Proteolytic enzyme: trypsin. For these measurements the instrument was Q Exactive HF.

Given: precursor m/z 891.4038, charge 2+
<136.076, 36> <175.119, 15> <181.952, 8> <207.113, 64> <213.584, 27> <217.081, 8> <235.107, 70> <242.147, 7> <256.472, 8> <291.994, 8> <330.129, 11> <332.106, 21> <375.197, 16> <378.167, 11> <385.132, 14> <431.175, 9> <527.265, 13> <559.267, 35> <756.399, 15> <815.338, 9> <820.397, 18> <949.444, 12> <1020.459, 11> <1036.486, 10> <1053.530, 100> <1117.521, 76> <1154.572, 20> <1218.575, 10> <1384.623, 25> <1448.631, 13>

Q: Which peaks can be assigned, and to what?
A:
mz,ion
175.119,y1 +R
375.197,y3 +AE
820.397,y6 +QM[Oxidation]K[Acetyl]
949.444,y7 +E
1117.521,y9 +PA
559.267,y9 2+
1218.575,y10 +T
1448.631,y12 +DD
235.107,b2 +AY
756.399,y6-CH4SO
1053.530,y9-CH4SO
527.265,y9-CH4SO 2+
1154.572,y10-CH4SO
1384.623,y12-CH4SO
207.113,a2
217.081,DT internal
242.147,K[Acetyl]A internal
330.129,VDD internal
332.106,DDT internal
378.167,YVD internal
431.175,VDDT internal
136.076,imm(Y)

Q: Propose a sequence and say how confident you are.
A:
#1 AYVDDTPAEQM[Oxidation]K[Acetyl]AER (0.99)

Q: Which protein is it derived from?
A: Bifunctional glutamate/proline--tRNA ligase (Eprs1, Q8CGC7), residues 289 to 303.

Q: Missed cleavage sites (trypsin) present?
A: None present.